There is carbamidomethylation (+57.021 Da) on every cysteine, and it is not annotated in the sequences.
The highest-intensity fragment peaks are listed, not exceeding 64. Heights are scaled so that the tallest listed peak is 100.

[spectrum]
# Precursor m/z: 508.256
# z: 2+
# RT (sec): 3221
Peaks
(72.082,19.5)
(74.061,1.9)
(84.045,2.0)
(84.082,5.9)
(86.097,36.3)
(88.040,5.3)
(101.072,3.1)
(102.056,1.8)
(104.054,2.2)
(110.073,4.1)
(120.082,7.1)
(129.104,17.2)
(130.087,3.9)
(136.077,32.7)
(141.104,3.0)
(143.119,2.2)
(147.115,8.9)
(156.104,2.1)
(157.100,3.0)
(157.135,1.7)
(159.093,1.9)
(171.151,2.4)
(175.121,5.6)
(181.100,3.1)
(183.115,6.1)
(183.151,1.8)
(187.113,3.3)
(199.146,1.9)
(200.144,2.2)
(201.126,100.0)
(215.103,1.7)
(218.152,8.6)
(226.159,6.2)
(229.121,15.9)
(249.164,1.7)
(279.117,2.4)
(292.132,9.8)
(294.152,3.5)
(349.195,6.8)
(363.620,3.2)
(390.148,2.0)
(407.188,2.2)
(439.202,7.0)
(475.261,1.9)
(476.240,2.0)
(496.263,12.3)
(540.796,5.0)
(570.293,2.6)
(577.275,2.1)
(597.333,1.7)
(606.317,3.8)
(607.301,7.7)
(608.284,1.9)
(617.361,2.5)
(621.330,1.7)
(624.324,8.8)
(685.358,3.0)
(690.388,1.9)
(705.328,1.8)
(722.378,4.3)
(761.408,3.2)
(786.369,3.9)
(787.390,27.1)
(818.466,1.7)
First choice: DLYQFMAK (confident)
Mods: none
Matched intensity: 72%
Peptide ends: one end was not made by the enzyme
Stretches of unproven order: D1-L2
Marked peaks: 84.045 (Imm-Q-NH3), 84.082 (Imm-K-NH3), 86.097 (Imm-L/I), 88.040 (a(1)), 101.072 (Imm-Q), 104.054 (Imm-M), 120.082 (Imm-F), 129.104 (y(1)-H2O), 130.087 (y(1)-NH3), 136.077 (Imm-Y), 147.115 (y(1)), 200.144 (y(2)-H2O), 201.126 (a(2)), 218.152 (y(2)), 229.121 (b(2)), 279.117 (internal FM), 292.132 (internal YQ), 349.195 (y(3)), 439.202 (internal YQF), 496.263 (y(4)), 607.301 (y(5)-NH3), 624.324 (y(5)), 787.390 (y(6))

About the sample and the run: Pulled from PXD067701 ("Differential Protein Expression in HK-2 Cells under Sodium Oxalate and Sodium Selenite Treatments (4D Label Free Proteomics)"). Sample from Homo sapiens. Sample conditions: strain: HK-2; material: cells. Protease for the digest: trypsin. Data were collected with HCD fragmentation on Q Exactive.